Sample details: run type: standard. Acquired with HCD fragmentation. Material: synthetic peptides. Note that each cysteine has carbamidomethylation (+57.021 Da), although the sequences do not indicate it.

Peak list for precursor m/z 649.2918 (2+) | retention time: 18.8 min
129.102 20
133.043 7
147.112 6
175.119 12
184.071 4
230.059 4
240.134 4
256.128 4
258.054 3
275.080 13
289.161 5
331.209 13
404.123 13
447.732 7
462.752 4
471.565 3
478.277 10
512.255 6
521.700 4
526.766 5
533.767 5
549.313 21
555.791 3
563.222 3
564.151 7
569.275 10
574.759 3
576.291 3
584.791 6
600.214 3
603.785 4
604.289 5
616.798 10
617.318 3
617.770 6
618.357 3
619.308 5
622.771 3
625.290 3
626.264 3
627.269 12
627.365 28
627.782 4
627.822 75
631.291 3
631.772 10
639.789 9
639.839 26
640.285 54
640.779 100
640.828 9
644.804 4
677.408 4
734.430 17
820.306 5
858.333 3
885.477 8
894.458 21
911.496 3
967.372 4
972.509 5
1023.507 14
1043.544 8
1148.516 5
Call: CNECGKAFGVR
Confidence: firm, 99%
Modifications: only the fixed ones; Formula: C52H84N18O17S2; Calculated monoisotopic mass: 1296.5703 Da; Matched intensity: 50%; Bond coverage: 9 of 10
Marked peaks: 175.119: y1; 331.209: y3; 478.277: y4; 549.313: y5; 677.408: y6; 734.430: y7; 894.458: y8; 447.732: y8^2; 1023.507: y9; 512.255: y9^2; 569.275: y10^2; 275.080: b2; 404.123: b3; 564.151: b4; 820.306: b7; 967.372: b8; 258.054: b2-17; 133.043: a1; 640.285: prec-18^2; 640.779: prec-17^2